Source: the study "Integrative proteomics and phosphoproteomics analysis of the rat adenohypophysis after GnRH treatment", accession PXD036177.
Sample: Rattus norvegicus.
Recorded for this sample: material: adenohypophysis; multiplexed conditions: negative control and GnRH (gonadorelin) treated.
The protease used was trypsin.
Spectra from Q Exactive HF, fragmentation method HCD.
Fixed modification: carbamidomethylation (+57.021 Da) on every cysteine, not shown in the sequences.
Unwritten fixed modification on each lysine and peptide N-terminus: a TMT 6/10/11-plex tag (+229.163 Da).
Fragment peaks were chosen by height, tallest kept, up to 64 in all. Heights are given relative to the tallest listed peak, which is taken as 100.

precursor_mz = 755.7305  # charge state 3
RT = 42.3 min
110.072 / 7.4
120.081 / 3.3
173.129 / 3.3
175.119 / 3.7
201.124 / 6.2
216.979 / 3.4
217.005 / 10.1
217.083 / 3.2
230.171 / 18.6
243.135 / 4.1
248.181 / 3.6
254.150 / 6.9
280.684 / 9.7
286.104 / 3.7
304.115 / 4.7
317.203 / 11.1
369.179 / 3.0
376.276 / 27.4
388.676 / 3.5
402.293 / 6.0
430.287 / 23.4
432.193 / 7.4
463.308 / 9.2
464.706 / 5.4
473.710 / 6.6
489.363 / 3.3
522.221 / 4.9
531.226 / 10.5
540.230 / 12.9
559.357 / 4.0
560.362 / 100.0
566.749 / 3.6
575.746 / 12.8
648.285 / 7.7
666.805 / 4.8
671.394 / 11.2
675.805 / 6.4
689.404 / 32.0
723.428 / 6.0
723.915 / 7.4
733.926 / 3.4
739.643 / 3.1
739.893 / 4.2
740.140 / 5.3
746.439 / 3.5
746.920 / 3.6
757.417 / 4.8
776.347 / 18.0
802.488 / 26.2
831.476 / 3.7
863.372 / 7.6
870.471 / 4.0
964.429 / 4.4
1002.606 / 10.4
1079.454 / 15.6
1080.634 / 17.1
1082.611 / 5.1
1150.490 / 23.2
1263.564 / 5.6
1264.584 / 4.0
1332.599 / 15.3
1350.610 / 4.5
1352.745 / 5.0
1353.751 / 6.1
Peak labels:
376.276 → y(1)
463.308 → y(2)
560.362 → y(3)
280.684 → y(3)^2+
689.404 → y(4)
802.488 → y(5)
1002.606 → y(7)
648.285 → b(3)
776.347 → b(4)
863.372 → b(5)
964.429 → b(6)
1079.454 → b(7)
1150.490 → b(8)
1263.564 → b(9)
1350.610 → b(10)
671.394 → y(4)-H2O
1332.599 → b(10)-H2O
173.129 → int(IS-CO)
201.124 → int(IS)
217.083 → int(TD)
243.135 → int(IE)
286.104 → int(STD-H2O)
304.115 → int(STD)
230.171 → cleaved tag
Candidate: CEEQSTDAISIIEPSK
Certainty: firm
PTMs: only the fixed ones; Formula: C90[13C]8H163N21[15N]2O35S; Intensity explained: 59%; Stretches of unproven order: C1-E3